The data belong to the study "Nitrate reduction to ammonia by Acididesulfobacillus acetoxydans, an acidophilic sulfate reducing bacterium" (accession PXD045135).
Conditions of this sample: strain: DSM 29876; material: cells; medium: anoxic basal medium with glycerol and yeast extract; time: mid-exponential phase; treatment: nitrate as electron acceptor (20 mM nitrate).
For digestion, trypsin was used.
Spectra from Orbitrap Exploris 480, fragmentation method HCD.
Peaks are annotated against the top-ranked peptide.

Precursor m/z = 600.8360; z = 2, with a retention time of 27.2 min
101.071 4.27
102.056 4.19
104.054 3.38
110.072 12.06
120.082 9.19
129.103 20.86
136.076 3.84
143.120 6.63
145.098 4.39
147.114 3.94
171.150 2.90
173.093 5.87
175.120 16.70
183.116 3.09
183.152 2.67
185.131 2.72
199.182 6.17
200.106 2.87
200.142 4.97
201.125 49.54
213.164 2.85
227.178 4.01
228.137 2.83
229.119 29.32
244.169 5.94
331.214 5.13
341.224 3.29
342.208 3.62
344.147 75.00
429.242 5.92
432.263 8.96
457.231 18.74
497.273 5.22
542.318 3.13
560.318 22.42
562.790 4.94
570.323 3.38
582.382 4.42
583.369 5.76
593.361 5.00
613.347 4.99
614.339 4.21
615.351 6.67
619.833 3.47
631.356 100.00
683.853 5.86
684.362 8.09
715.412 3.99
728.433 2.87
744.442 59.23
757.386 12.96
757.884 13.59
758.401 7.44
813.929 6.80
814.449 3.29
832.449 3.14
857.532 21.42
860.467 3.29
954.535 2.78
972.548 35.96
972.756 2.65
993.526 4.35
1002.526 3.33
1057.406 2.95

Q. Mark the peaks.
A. 631.356 -> y6 | 344.147 -> b3 | 744.442 -> y7 | 201.125 -> a2 | 972.548 -> y9 | 229.119 -> b2 | 560.318 -> y5 | 857.532 -> y8 | 457.231 -> b4 | 175.120 -> y1 | 432.263 -> y4 | 199.182 -> LI-CO internal | 331.214 -> y3 | 613.347 -> y6-H2O | 101.071 -> immonium Q | 614.339 -> y6-NH3 | 227.178 -> LI internal | 342.208 -> LDL internal | 570.323 -> b5 | 542.318 -> y5-H2O | 200.106 -> AQ internal | 954.535 -> y9-H2O | 185.131 -> IA internal

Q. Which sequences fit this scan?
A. DLDLIAQTGVR [99%]

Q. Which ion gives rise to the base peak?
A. That peak, m/z 631.356, is y6: the last 6 residues (AQTGVR), charge 1+.

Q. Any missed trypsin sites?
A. No site was missed.

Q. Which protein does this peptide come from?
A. Selenate reductase, YgfK subunit (DEACI_0297, A0A8S0Y4I8), residues 613 to 623.

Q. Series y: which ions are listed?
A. y1, y3, y4, y5, y6, y7, y8 and y9.